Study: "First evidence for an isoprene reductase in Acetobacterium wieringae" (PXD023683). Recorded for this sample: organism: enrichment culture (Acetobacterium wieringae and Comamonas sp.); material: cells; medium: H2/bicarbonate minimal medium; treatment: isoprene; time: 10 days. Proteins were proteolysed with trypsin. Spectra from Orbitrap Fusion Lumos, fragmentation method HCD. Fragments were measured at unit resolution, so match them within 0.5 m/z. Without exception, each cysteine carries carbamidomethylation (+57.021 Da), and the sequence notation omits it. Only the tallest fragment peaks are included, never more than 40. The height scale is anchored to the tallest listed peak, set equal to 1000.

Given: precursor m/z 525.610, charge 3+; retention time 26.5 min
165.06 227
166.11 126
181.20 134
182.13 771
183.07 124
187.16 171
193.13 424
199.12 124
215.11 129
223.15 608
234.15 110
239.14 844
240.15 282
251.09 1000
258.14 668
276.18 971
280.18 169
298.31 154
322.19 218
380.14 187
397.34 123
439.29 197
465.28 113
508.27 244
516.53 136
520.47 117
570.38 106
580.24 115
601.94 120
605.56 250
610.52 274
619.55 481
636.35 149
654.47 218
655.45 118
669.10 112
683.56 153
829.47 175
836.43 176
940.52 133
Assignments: 182.13 is y1+; 239.14 is y2+; 251.09 is b2+; 322.19 is b3+; 940.52 is b10+; 619.55 is b13++; 669.10 is b14++; 636.35 is b7-H2O+; 610.52 is b13-H2O++; 223.15 is a2+
Hits:
1) IHASSGTTGKPTVVGY (very likely, 90%)
Formula: C69H111N19O23; Calculated monoisotopic mass: 1573.8100 Da; Explained intensity: 42%; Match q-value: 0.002; Residues the ladder does not order: I1-H2, S4-K10, P11-V13